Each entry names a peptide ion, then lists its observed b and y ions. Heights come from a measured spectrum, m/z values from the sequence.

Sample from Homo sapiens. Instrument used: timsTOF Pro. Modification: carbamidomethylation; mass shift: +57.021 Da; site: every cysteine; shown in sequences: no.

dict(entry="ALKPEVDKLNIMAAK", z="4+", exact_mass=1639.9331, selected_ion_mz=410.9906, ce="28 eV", peaks=[(218.150, 0.203, "y2"), (289.187, 0.189, "y3"), (313.223, 0.154, "b3"), (377.211, 0.623, "b7 2+"), (410.276, 0.315, "b4"), (420.228, 1.000, "y4"), (533.312, 0.315, "y5"), (539.319, 0.210, "b5"), (551.818, 0.378, "y10 2+"), (616.339, 0.196, "y11 2+"), (638.387, 0.287, "b6"), (647.354, 0.343, "y6"), (753.414, 0.350, "b7"), (760.439, 0.238, "y7"), (888.534, 0.231, "y8"), (1003.560, 0.469, "y9"), (1102.629, 0.343, "y10"), (1231.672, 0.147, "y11")])

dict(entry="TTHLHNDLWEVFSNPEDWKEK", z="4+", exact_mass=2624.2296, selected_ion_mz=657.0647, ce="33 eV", peaks=[(276.155, 0.156, "y2"), (295.656, 0.256, "b5 2+"), (340.162, 0.177, "b3"), (404.250, 0.103, "y3"), (410.191, 0.293, "b7 2+"), (453.246, 0.132, "b4"), (466.230, 0.380, "y7 2+"), (466.733, 0.185, "b8 2+"), (523.251, 0.319, "y8 2+"), (559.773, 0.319, "b9 2+"), (566.767, 0.116, "y9 2+"), (590.305, 0.201, "b5"), (590.330, 0.227, "y4"), (624.294, 1.000, "b10 2+"), (640.301, 0.211, "y10 2+"), (673.828, 0.214, "b11 2+"), (689.836, 0.164, "y11 2+"), (704.347, 0.140, "b6"), (705.357, 0.280, "y5"), (747.362, 0.029, "b12 2+"), (754.357, 0.116, "y12 2+"), (790.878, 0.150, "b13 2+"), (819.374, 0.195, "b7"), (834.399, 0.108, "y6"), (847.396, 0.082, "y13 2+"), (847.900, 0.061, "b14 2+"), (896.426, 0.066, "b15 2+"), (903.938, 0.108, "y14 2+"), (931.452, 0.248, "y7"), (932.458, 0.298, "b8"), (1045.495, 0.190, "y8"), (1118.538, 0.032, "b9"), (1132.527, 0.156, "y9"), (1247.580, 0.032, "b10")])

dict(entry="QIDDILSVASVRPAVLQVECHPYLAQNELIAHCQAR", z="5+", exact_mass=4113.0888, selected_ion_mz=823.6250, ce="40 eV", peaks=[(242.150, 0.155, "b2"), (246.156, 0.116, "y2"), (336.156, 0.161, "y5 2+"), (357.177, 0.065, "b3"), (371.674, 0.223, "y6 2+"), (374.215, 0.217, "y3"), (428.216, 0.372, "y7 2+"), (472.204, 0.068, "b4"), (484.758, 0.369, "y8 2+"), (534.245, 0.295, "y4"), (549.280, 0.182, "y9 2+"), (585.288, 0.259, "b5"), (606.301, 0.202, "y10 2+"), (670.330, 0.125, "y11 2+"), (671.304, 0.753, "y5"), (698.372, 0.068, "b6"), (705.849, 0.372, "y12 2+"), (733.404, 0.068, "b14 2+"), (742.341, 1.000, "y6"), (762.391, 0.140, "y13 2+"), (782.938, 0.170, "b15 2+"), (839.480, 0.164, "b16 2+"), (843.923, 0.149, "y14 2+"), (855.425, 0.568, "y7"), (884.472, 0.208, "b8"), (892.449, 0.417, "y15 2+"), (903.510, 0.074, "b17 2+"), (955.509, 0.098, "b9"), (960.979, 0.274, "y16 2+"), (968.509, 0.199, "y8"), (1017.565, 0.068, "b19 2+"), (1040.994, 0.143, "y17 2+"), (1042.542, 0.104, "b10"), (1097.552, 0.140, "y9"), (1097.580, 0.190, "b20 2+"), (1105.515, 0.137, "y18 2+"), (1141.610, 0.033, "b11"), (1155.049, 0.122, "y19 2+"), (1166.110, 0.104, "b21 2+"), (1211.595, 0.164, "y10"), (1214.636, 0.030, "b22 2+"), (1219.079, 0.137, "y20 2+"), (1339.654, 0.030, "y11"), (1360.673, 0.030, "y23 2+"), (1409.200, 0.158, "y24 2+"), (1410.691, 0.030, "y12")])

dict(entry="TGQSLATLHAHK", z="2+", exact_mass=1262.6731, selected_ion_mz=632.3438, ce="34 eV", peaks=[(284.172, 0.164, "y2"), (355.209, 0.630, "y3"), (374.167, 0.644, "b4"), (487.251, 1.000, "b5"), (492.268, 0.822, "y4"), (605.352, 0.671, "y5"), (706.399, 0.493, "y6"), (772.420, 0.137, "b8"), (777.437, 0.192, "y7"), (890.521, 0.164, "y8"), (909.479, 0.767, "b9"), (977.553, 0.835, "y9"), (980.516, 0.753, "b10"), (1162.633, 0.343, "y11")])

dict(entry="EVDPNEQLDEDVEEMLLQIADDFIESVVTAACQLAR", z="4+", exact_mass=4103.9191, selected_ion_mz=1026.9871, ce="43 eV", peaks=[(246.156, 0.764, "y2"), (359.240, 0.909, "y3"), (487.299, 0.446, "y4"), (555.241, 0.245, "b5"), (588.314, 0.609, "y11 2+"), (647.329, 0.582, "y5"), (684.284, 0.782, "b6"), (709.377, 0.200, "y13 2+"), (718.366, 0.673, "y6"), (789.404, 0.227, "y7"), (890.451, 0.245, "y8"), (925.426, 0.436, "b8"), (933.457, 0.100, "y17 2+"), (989.520, 1.000, "y9"), (989.999, 0.473, "y18 2+"), (1040.453, 0.345, "b9"), (1169.496, 0.209, "b10"), (1175.620, 0.345, "y11"), (1304.663, 0.491, "y12"), (1468.723, 0.091, "y26 2+"), (1641.676, 0.391, "b14")])

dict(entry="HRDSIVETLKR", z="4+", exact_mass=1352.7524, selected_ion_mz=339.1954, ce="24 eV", peaks=[(205.101, 0.184, "b3 2+"), (248.617, 0.382, "b4 2+"), (294.167, 0.388, "b2"), (303.214, 0.395, "y2"), (354.693, 0.296, "b6 2+"), (409.194, 0.217, "b3"), (416.298, 0.362, "y3"), (496.226, 1.000, "b4"), (517.346, 0.270, "y4"), (609.310, 0.533, "b5"), (646.388, 0.335, "y5"), (708.379, 0.178, "b6"), (745.457, 0.217, "y6"), (837.421, 0.066, "b7")])

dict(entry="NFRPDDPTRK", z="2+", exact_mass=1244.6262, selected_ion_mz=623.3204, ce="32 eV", peaks=[(262.119, 0.387, "b2"), (303.214, 0.377, "y2"), (418.220, 0.104, "b3"), (501.314, 1.000, "y4"), (616.341, 0.236, "y5"), (630.299, 0.736, "b5"), (745.326, 0.264, "b6"), (828.421, 0.425, "y7")])

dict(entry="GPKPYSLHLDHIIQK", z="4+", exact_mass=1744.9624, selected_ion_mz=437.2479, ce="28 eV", peaks=[(275.171, 0.092, "y2"), (283.176, 0.661, "b3"), (319.703, 0.358, "y5 2+"), (380.229, 0.651, "b4"), (388.255, 0.385, "y3"), (440.737, 1.000, "b8 2+"), (501.340, 0.193, "y4"), (502.288, 0.761, "y8 2+"), (543.293, 0.293, "b5"), (554.793, 0.587, "b10 2+"), (623.322, 0.596, "b11 2+"), (630.325, 0.193, "b6"), (638.398, 0.330, "y5"), (743.409, 0.303, "b7"), (753.425, 0.477, "y6"), (993.552, 0.303, "b9")])

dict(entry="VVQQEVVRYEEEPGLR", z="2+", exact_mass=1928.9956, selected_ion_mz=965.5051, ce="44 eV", peaks=[(199.144, 0.943, "b2"), (442.277, 1.000, "y4"), (571.320, 0.600, "y5"), (683.372, 0.257, "b6"), (700.362, 0.962, "y6"), (782.441, 0.438, "b7"), (829.405, 0.505, "y7"), (992.468, 0.314, "y8"), (1230.648, 0.209, "b10"), (1359.690, 0.257, "b11"), (1488.733, 0.209, "b12")])

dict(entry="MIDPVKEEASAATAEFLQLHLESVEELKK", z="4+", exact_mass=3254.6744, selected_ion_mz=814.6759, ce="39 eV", peaks=[(245.132, 0.673, "b2"), (275.208, 0.725, "y2"), (360.159, 0.806, "b3"), (388.292, 0.408, "y3"), (407.212, 0.245, "b7 2+"), (457.212, 0.112, "b4"), (517.334, 0.582, "y4"), (556.280, 0.623, "b5"), (586.287, 0.245, "b11 2+"), (606.335, 0.694, "y10 2+"), (621.805, 0.490, "b12 2+"), (646.377, 0.500, "y5"), (662.877, 0.990, "y11 2+"), (672.329, 0.337, "b13 2+"), (684.375, 0.857, "b6"), (707.848, 1.000, "b14 2+"), (726.906, 0.653, "y12 2+"), (745.445, 0.357, "y6"), (783.448, 0.388, "y13 2+"), (813.417, 0.112, "b7"), (832.477, 0.592, "y7"), (856.983, 0.439, "y14 2+"), (921.504, 0.663, "y15 2+"), (942.460, 0.939, "b8"), (957.023, 0.500, "y16 2+"), (961.520, 0.275, "y8"), (1007.546, 0.592, "y17 2+"), (1013.497, 0.235, "b9"), (1043.065, 0.837, "y18 2+"), (1074.604, 0.479, "y9"), (1078.583, 0.510, "y19 2+"), (1100.529, 0.102, "b10"), (1157.618, 0.224, "y21 2+"), (1171.566, 0.449, "b11"), (1211.663, 0.255, "y10"), (1242.604, 0.479, "b12"), (1286.661, 0.255, "y23 2+"), (1350.708, 0.112, "y24 2+"), (1434.702, 0.296, "b26 2+"), (1448.769, 0.102, "y26 2+")])